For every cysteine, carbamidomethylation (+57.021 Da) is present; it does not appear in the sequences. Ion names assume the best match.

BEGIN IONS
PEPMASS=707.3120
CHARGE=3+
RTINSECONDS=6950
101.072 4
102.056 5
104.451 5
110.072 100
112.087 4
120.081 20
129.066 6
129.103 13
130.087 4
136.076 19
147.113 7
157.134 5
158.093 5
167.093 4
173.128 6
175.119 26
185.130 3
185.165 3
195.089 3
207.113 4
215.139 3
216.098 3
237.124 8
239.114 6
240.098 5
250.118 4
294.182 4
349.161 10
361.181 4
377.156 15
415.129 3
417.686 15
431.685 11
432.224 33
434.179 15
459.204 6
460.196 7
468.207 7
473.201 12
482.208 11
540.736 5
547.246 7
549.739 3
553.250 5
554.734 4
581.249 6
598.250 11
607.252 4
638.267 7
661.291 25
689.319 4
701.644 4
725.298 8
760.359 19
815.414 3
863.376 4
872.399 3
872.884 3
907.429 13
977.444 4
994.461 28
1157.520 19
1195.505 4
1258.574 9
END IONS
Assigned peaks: 110.072 [immonium H], 432.224 [y4], 994.461 [y9], 175.119 [y1], 661.291 [y6], 120.081 [immonium F], 760.359 [y7], 136.076 [immonium Y], 1157.520 [y10], 377.156 [b3], 434.179 [b4], 907.429 [y8], 473.201 [b9-H2O 2+], 598.250 [b11-H2O 2+], 431.685 [b8 2+], 482.208 [b9 2+], 349.161 [a3], 1258.574 [y11], 725.298 [b7], 547.246 [y5], 638.267 [b6], 239.114 [int(HT)], 129.066 [int(AG)], 581.249 [b5], 102.056 [immonium E], 553.250 [a5], 240.098 [b2], 158.093 [y1-NH3], 361.181 [y3], 863.376 [y16-H2O 2+], 112.087 [immonium R-NH3], 167.093 [int(HG-CO)], 607.252 [b11 2+], 689.319 [y12-H2O 2+], 977.444 [y9-NH3], 101.072 [immonium Q], 1195.505 [b11-H2O], 701.644 [p-NH3 3+], 554.734 [b10-H2O 2+], 195.089 [int(HG)], 872.399 [y16 2+]
Suggested sequence: [-17.0265]-QQHGFGSHTYSFVNDAGER - 99%
Formula: C92H126N28O31
Precursor error: -0.1 ppm
Bonds covered: 16 of 18
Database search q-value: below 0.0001
Species: Bordetella bronchiseptica
Precursor neutral mass: 2118.914 Da

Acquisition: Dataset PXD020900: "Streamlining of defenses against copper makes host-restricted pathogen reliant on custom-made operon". The sample is from Bordetella bronchiseptica. The sample: material: cells; medium: Stainer-Scholte medium. Cleavage enzyme: trypsin. The instrument was Q Exactive.